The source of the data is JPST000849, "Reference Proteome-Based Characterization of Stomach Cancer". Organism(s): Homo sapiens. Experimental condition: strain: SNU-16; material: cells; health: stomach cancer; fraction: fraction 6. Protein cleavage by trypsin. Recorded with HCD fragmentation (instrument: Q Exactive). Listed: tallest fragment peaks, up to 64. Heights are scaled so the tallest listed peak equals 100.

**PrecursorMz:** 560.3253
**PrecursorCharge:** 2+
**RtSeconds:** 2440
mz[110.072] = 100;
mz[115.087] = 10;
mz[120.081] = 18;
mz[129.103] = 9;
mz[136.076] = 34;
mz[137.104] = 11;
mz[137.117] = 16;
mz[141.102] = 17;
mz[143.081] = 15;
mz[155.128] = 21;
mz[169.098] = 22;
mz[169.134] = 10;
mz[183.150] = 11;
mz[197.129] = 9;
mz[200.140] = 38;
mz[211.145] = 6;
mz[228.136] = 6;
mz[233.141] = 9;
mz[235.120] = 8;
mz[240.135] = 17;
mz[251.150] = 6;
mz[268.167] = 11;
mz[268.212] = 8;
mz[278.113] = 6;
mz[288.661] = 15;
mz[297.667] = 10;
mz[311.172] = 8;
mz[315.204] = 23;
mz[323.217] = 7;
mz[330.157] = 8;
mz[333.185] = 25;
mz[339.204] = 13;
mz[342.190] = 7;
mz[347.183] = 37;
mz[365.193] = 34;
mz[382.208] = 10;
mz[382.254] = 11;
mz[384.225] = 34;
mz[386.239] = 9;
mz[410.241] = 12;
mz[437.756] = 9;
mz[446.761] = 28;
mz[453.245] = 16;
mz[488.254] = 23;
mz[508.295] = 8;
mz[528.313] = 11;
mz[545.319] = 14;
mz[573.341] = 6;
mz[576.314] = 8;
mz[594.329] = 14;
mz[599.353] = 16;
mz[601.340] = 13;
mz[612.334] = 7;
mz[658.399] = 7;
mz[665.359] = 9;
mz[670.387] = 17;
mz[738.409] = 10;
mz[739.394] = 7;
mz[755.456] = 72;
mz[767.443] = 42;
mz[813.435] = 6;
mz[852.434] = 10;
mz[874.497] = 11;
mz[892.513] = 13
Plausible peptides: {"NIHPIYNIK(+8.01)": 0.99}
Mods: a heavy SILAC label on K9; Theoretical neutral mass: 1118.6328 Da; Precursor error: +2.9 ppm; Bond coverage: 7 of 8; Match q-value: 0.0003; Protein match: KRR1 small subunit processome component homolog (KRR1, Q13601); Location: 212-220; Neutral mass: 1118.636 Da; Order not fixed by the main ion series: N1-I2
Identified fragments:
110.072  Imm-H
136.076  Imm-Y
137.117  y1-H2O
155.128  y1
183.150  int PI-CO
200.140  a2
211.145  int PI
228.136  b2
235.120  int HP
251.150  int IH
268.212  y2
278.113  int YN
347.183  b3-H2O
365.193  b3
382.254  y3
446.761  y7^2+
488.254  int PIYN
545.319  y4
601.340  int PIYNI
658.399  y5
755.456  y6
852.434  b7
892.513  y7